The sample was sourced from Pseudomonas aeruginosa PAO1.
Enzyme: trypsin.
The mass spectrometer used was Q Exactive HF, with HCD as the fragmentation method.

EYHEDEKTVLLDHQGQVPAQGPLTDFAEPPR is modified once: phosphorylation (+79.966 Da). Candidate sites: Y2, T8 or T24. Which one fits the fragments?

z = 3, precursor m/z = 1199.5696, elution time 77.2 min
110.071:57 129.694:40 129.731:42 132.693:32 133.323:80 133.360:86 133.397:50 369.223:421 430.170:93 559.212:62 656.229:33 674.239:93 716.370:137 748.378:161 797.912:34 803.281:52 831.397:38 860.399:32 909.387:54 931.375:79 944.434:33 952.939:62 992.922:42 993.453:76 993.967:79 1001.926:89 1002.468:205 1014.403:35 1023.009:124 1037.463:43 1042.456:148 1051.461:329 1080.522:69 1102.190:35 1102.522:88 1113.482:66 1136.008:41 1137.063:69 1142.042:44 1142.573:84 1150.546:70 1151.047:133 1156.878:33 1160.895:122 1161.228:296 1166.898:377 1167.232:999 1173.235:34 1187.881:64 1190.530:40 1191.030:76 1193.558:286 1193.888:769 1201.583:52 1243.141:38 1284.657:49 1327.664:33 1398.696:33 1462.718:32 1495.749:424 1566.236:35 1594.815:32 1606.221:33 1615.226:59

It is T8, and not Y2, that fits b_3+ at 430.170, b_5+ at 674.239 and b_7+ at 931.375. The ion evidence from y_14++ at 748.378, b_17++ at 1051.461 and y_14+ at 1495.749 matches a modified T8 and not a modification on T24. The site is T8, and the peptide is written EYHEDEKT[Phospho]VLLDHQGQVPAQGPLTDFAEPPR.

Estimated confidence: 0.99
Fragment matches:
- 369.22: y_3+ +PPR
- 716.37: y_6+ +FAE
- 831.40: y_7+ +D
- 1142.57: y_10+ +PLT
- 1327.66: y_12+ +QG
- 1398.70: y_13+ +A
- 1495.75: y_14+ +P
- 748.38: y_14++
- 1594.82: y_15+ +V
- 797.91: y_15++
- 1023.01: y_19++
- 1080.52: y_20++ +D
- 1137.06: y_21++ +L
- 1243.14: y_23++ +VL
- 1102.19: y_29+++
- 430.17: b_3+ +EYH
- 559.21: b_4+ +E
- 674.24: b_5+ +D
- 803.28: b_6+ +E
- 931.38: b_7+ +K
- 909.39: b_14++
- 1001.93: b_16++ +GQ
- 1051.46: b_17++ +V
- 1284.66: y_24-H3PO4++
- 656.23: b_5-H2O+
- 1014.40: b_8-H3PO4+
- 1113.48: b_9-H3PO4+
- 860.40: b_14-H3PO4++
- 952.94: b_16-H3PO4++
- 992.92: b_16-H2O++
- 1002.47: b_17-H3PO4++
- 1042.46: b_17-H2O++
- 1150.55: b_20-H3PO4++
- 1190.53: b_20-H2O++
- 1191.03: b_20-NH3++
- 1606.22: b_28-NH3++
- 1166.90: p-H3PO4+++
- 1193.56: p-H2O+++
- 1193.89: p-NH3+++
- 110.07: H immonium
- 1102.52: y_29+++ 13C
- 1151.05: b_20-H3PO4++ 13C
- 1167.23: p-H3PO4+++ 13C